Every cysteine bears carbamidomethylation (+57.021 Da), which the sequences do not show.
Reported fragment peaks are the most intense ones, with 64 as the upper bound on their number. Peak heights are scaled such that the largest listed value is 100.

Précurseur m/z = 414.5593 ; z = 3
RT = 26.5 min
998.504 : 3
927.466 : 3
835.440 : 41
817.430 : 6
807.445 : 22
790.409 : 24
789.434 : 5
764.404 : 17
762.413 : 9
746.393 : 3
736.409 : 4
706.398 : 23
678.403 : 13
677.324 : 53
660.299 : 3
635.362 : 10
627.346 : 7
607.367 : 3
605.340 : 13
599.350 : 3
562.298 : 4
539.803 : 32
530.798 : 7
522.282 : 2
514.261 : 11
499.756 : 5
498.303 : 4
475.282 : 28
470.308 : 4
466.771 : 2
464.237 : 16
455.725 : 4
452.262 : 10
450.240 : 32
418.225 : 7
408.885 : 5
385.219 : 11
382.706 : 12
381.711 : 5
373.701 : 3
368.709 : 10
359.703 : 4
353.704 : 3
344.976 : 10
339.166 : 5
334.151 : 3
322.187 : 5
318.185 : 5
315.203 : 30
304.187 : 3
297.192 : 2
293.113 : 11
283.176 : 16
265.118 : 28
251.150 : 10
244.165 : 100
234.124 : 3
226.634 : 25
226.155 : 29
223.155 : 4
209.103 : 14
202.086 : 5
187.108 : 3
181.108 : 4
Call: YEIRDIHAPK
Estimated probability: 0.99
Runners-up: none close
Mods: none
Calculated mass: 1240.6564 Da
Precursor error: -0.3 ppm
Backbone bonds with an ion: 7 of 9
From protein: Prohibitin-like protein (CTHT_0041710, G0SAB8)
Protein positions: 227-236
Species: Chaetomium thermophilum
Residues the ladder does not order: I3-R4, P9-K10
Ions assigned:
  181.108 internal-HA-CO
  209.103 internal-HA
  223.155 internal-IH-CO
  226.155 y(2)-H2O
  226.634 y(4)++
  244.165 y(2)
  251.150 internal-IH
  265.118 a(2)
  283.176 y(5)++
  293.113 b(2)
  297.192 y(3)-H2O
  315.203 y(3)
  322.187 internal-IHA
  339.166 b(5)++
  385.219 internal-IRD
  408.885 p-NH3+++
  452.262 y(4)
  455.725 b(7)-NH3++
  464.237 b(7)++
  466.771 y(8)-NH3++
  475.282 y(8)++
  498.303 internal-IRDI
  499.756 b(8)++
  514.261 internal-EIRD
  530.798 y(9)-H2O++
  539.803 y(9)++
  562.298 b(4)
  660.299 b(5)-NH3
  677.324 b(5)
  762.413 a(6)
  790.409 b(6)
  927.466 b(7)
  998.504 b(8)

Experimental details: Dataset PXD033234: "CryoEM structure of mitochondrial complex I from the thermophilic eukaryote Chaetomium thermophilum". Derived from Thermochaetoides thermophila. Conditions of this sample: material: purified mitochondrial complex I. The proteins were cleaved with trypsin. How were the spectra acquired? On Orbitrap Fusion Lumos, using HCD.